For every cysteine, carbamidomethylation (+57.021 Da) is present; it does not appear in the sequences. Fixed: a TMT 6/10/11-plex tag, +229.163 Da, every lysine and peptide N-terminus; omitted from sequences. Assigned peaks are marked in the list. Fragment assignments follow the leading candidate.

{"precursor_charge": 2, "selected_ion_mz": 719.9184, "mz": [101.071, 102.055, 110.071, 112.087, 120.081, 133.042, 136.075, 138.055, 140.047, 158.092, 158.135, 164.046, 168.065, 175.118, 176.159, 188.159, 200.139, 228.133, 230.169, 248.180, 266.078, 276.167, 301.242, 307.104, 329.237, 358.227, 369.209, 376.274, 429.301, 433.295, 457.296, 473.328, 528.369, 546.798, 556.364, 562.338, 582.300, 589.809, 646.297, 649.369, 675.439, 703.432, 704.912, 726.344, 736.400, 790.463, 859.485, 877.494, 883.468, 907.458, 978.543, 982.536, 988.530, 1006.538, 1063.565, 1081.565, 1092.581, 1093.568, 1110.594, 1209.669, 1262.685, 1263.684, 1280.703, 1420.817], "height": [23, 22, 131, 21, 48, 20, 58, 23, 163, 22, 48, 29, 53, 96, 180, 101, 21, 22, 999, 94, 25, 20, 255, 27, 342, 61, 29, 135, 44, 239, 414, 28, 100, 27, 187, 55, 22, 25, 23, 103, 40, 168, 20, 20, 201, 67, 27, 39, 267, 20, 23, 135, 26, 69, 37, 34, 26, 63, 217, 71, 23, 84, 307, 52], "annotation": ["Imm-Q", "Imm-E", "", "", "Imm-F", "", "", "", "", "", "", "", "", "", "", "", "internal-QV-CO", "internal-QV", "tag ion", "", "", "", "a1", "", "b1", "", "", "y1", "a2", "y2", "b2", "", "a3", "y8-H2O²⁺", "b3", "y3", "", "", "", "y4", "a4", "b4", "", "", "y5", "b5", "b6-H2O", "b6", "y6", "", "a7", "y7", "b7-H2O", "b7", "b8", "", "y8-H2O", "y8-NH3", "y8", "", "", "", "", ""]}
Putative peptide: VQVFSSEGK, confident
Precursor error: -0.7 ppm | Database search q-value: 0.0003 | Protein: Uncharacterized protein (NEMVEDRAFT_v1g119814, A7SIM9) | Position in protein: 544-552 | Species: Nematostella vectensis | Residues the ladder does not order: none

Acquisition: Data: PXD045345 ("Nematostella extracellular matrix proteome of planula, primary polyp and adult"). Sample from Nematostella vectensis. The sample: material: decellularized mesoglea (extracellular matrix). The enzyme used for digestion was trypsin. Spectra were acquired on Q Exactive.